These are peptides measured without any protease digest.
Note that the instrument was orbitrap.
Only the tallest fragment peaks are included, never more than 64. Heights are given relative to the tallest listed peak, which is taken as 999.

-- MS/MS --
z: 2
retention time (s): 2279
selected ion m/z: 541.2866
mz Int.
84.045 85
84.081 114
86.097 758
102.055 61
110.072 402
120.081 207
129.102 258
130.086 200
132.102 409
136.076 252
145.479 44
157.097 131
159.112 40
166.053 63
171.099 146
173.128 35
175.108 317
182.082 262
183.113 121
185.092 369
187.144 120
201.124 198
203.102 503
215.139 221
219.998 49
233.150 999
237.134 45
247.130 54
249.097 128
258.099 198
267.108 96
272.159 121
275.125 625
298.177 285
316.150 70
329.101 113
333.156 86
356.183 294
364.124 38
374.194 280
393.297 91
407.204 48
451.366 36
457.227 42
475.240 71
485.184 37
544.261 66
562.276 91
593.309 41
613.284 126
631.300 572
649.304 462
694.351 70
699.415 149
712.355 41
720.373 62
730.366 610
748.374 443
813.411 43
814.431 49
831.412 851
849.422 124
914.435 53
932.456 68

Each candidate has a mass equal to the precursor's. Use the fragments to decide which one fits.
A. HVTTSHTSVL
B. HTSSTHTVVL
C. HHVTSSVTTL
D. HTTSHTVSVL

Choice C, HHVTSSVTTL. Tally of matched b and y ions: 2 for A, 1 for B, 9 for C and 2 for D.

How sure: 99%
Peak assignments: 233.150 y2+ | 831.412 b8-H2O+ | 86.097 imm. L/I | 275.125 b2+ | 730.366 b7-H2O+ | 631.300 b6-H2O+ | 203.102 internal TT | 649.304 b6+ | 748.374 b7+ | 132.102 y1+ | 110.072 imm. H | 185.092 internal TT-H2O | 175.108 internal TT-CO | 356.183 b3-H2O+ | 374.194 b3+ | 215.139 y2-H2O+ | 201.124 internal VT | 849.422 b8+ | 183.113 internal VT-H2O | 562.276 b5+ | 475.240 b4+ | 316.150 b6-H2O++ | 932.456 b9-H2O+ | 544.261 b5-H2O+ | 247.130 a2+ | 237.134 internal HV | 457.227 b4-H2O+ | 173.128 internal VT-CO